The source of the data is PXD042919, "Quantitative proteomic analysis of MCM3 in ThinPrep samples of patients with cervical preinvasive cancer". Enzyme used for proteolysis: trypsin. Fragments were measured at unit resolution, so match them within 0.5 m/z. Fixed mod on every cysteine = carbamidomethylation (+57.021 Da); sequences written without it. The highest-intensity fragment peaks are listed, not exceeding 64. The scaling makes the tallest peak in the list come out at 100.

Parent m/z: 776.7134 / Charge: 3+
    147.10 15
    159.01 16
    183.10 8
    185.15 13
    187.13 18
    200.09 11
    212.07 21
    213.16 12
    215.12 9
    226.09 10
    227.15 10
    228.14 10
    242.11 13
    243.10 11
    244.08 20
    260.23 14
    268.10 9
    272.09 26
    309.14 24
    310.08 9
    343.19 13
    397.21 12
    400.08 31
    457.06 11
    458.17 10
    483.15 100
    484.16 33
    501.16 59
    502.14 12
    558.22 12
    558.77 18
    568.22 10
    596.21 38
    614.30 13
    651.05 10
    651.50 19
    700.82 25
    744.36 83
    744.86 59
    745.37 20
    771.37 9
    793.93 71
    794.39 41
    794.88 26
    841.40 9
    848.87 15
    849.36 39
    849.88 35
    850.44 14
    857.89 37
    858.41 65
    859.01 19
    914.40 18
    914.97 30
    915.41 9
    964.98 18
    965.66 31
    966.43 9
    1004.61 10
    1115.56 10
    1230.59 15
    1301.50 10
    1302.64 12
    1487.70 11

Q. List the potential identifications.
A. (pyro)-QCQTLQVSVADAEQRGENALK
Certainty: very high
Runners-up: n/a

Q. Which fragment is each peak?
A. 483.15: b4-H2O | 744.36: y14 2+ | 793.93: y15 2+ | 858.41: y16 2+ | 501.16: b4 | 849.36: b15 2+ | 596.21: b5-H2O | 484.16: b4-H2O M+1 | 400.08: b3 | 914.97: y17 2+ | 272.09: b2 | 700.82: y13 2+ | 244.08: a2 | 651.50: y12 2+ | 558.77: y10 2+ | 964.98: y18 2+ | 147.10: y1 | 1230.59: y11 | 260.23: y2 | 614.30: b5 or y6-NH3 | 502.14: b4 M+1 | 1487.70: y14 | 1301.50: y12 | 1115.56: y10 | 771.37: b14 2+ | 841.40: b7

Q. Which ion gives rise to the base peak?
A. The ion observed at m/z 483.15 is b4-H2O. It represents the first 4 residues (QCQT), charge 1+ after loss of water.

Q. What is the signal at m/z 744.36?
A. Peak at m/z 744.36, assigned y14 2+: the last 14 residues (SVADAEQRGENALK), charge 2+.